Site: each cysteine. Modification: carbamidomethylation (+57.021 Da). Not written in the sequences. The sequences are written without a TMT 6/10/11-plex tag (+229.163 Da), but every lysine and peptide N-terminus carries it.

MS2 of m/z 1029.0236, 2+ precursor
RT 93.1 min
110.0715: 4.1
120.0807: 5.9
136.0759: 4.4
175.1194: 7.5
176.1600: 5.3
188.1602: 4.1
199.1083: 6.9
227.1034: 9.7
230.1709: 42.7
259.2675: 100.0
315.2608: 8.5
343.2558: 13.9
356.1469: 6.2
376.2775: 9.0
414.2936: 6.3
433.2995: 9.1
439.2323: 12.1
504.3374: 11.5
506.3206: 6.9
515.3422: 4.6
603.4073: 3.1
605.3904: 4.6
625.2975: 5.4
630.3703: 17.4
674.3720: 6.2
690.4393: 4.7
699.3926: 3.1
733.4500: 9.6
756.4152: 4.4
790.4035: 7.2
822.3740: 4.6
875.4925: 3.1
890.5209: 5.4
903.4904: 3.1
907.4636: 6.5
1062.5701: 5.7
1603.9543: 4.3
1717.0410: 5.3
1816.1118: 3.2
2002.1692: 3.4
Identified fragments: 175.1194 [y1 +R] | 439.2323 [y3 +TY] | 625.2975 [y5 +AN[Deamidated]] | 343.2558 [b1 +L] | 506.3206 [b2 +Y] | 605.3904 [b3 +V] | 733.4500 [b4 +Q] | 315.2608 [a1] | 136.0759 [Imm-Y] | 230.1709 [whole tag]
Ranked matches:
1) LYVQIMPLEDAN[Deamidated]TYR selected as M+1, probability 0.30

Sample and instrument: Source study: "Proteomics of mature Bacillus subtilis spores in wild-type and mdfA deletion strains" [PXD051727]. Species: Bacillus subtilis PY79. Conditions of this sample: strain: PY79; material: mature spores; extract: high pH reversed-phase peptide fraction; fraction: 3. Protein digestion was performed with trypsin. Mass spectrometer: Orbitrap Fusion.